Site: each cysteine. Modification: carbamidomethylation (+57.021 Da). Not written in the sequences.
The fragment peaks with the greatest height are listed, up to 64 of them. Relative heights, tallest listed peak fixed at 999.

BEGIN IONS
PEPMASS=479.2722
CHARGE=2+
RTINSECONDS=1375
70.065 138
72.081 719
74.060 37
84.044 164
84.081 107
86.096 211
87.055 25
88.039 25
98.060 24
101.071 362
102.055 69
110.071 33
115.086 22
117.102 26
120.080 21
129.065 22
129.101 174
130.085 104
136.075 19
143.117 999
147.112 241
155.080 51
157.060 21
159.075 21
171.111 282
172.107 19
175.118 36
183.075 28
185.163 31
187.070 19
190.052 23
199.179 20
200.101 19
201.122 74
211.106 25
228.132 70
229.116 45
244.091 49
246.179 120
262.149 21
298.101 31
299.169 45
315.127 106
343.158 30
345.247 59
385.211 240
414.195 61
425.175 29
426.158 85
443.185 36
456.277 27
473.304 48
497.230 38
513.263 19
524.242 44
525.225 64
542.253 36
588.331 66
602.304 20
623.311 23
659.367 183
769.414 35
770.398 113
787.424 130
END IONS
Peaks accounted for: 147.112: y1 | 246.179: y2 | 345.247: y3 | 473.304: y4 | 588.331: y5 | 659.367: y6 | 787.424: y7 | 171.111: b2 | 299.169: b3 | 129.101: y1-H2O | 130.085: y1-NH3 | 456.277: y4-NH3 | 769.414: y7-H2O | 770.398: y7-NH3 | 385.211: y7-H2O^2+ | 143.117: a2 | 159.075: internal AD-CO | 172.107: internal QA-CO | 187.070: internal AD | 200.101: internal QA | 228.132: internal VQ | 244.091: internal DQ | 315.127: internal QAD | 343.158: internal DQV | 414.195: internal VQAD | 443.185: internal QADQ | 72.081: imm V | 84.044: imm Q-NH3 | 84.081: imm K-NH3 | 88.039: imm D | 101.071: imm Q
Ranked matches:
1. AVQADQVVK - 99%
Calculated monoisotopic mass: 956.5291 Da
Intensity explained: 77%
Backbone bonds with an ion: 7 of 8
Protein: Programmed cell death 6-interacting protein (pdcd6ip, A0A671U1Q6)
Position in protein: 501-509

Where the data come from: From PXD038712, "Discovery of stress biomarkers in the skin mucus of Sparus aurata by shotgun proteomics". Organism: Sparus aurata. Sample conditions: material: skin mucus; treatment: hypoxia. Digestion: trypsin. The mass spectrometer was Q Exactive.